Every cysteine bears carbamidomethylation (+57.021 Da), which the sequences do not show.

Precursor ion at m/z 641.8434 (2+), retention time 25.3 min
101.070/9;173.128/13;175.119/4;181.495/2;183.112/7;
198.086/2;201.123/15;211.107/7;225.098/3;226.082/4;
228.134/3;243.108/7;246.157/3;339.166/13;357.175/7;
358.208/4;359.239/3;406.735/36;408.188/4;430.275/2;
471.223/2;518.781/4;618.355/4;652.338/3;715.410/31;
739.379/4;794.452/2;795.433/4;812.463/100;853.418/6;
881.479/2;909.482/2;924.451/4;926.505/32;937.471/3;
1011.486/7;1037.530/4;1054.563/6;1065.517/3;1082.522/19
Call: EVQNPPSTAIAR
Est. probability: 99%
Monoisotopic mass: 1281.6677 Da | Precursor mass error: +3.5 ppm | Share of listed intensity explained: 79% | Cleavages seen: 9 of 11 | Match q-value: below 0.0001 | Source protein: Replication factor C subunit 1 (TGME49_235170, S8GEA3) | Position in protein: 367-378 | Taxon: Toxoplasma gondii | Measured neutral mass: 1281.672 Da | Residues whose order the peaks leave open: E1-V2, S7-T8
Assigned peaks: 101.07 (Imm-Q) | 175.12 (y1) | 201.12 (a2) | 211.11 (b2-18) | 228.13 (int(VQ)) | 243.11 (int(QN)) | 246.16 (y2) | 339.17 (b3-18) | 357.18 (b3) | 358.21 (y7^2) | 359.24 (y3) | 406.74 (y8^2) | 430.28 (y4) | 471.22 (b4) | 518.78 (y10-18^2) | 618.36 (y6) | 715.41 (y7) | 794.45 (y8-18) | 795.43 (y8-17) | 812.46 (y8) | 909.48 (y9-17) | 924.45 (b9) | 926.51 (y9) | 1037.53 (b10) | 1054.56 (y10)
Further peaks fit a co-eluting peptide: TVASANSTFSAAR, 2+, precursor 641.82. Ions: 652.34 (y6) | 853.42 (y8) | 1011.49 (y10) | 1082.52 (y11)

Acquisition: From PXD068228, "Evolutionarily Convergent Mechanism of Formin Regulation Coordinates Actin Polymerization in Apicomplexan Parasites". The biological source of the sample is Toxoplasma gondii ME49. Recorded for this sample: strain: ME49; extract: in-gel tryptic digest. Protease: trypsin. Tandem mass spectra were obtained on Orbitrap Eclipse.